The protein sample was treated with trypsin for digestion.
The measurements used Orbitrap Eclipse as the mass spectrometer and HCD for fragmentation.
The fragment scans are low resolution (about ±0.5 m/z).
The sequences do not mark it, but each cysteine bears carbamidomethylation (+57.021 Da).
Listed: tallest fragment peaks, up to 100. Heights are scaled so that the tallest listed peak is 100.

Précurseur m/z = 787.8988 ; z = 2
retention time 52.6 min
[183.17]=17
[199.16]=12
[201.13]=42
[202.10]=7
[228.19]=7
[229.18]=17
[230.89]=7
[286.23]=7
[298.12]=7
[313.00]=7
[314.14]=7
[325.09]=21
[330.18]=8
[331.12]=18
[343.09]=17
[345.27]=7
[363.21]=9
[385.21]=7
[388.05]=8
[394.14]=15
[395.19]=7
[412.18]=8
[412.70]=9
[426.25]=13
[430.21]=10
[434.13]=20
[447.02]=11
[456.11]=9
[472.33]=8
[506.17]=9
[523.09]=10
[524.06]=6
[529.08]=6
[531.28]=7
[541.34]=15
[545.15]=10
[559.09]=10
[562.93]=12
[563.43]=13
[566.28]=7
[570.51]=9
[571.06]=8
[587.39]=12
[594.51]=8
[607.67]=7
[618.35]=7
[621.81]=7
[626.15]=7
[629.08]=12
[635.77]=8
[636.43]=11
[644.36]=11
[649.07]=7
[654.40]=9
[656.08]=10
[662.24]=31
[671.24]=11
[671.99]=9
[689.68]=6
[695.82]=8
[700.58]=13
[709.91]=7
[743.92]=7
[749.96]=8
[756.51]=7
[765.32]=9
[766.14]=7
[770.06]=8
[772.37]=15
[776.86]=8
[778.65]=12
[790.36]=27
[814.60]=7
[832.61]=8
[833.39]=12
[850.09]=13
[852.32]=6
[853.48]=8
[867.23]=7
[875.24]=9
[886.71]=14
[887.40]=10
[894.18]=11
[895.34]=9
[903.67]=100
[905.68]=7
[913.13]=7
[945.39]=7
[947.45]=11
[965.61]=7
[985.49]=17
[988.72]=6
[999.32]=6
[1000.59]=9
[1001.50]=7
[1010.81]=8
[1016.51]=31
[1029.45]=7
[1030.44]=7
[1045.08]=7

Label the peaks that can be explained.
363.21 y(3), 434.13 y(4), 662.24 y(6), 790.36 y(7), 903.67 y(8), 1016.51 y(9), 229.18 b(2), 343.09 b(3), 430.21 b(4), 559.09 b(5), 772.37 y(7)-H2O, 325.09 b(3)-H2O, 412.18 b(4)-H2O, 201.13 a(2), 531.28 a(5), 644.36 a(6) or y(6)-H2O

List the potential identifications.
1. EVNSEIIQVEATDK (firm, 99%)

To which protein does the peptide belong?
FAT atypical cadherin 1 (Fat1, A0A1L1SQU7), residues 837 to 850.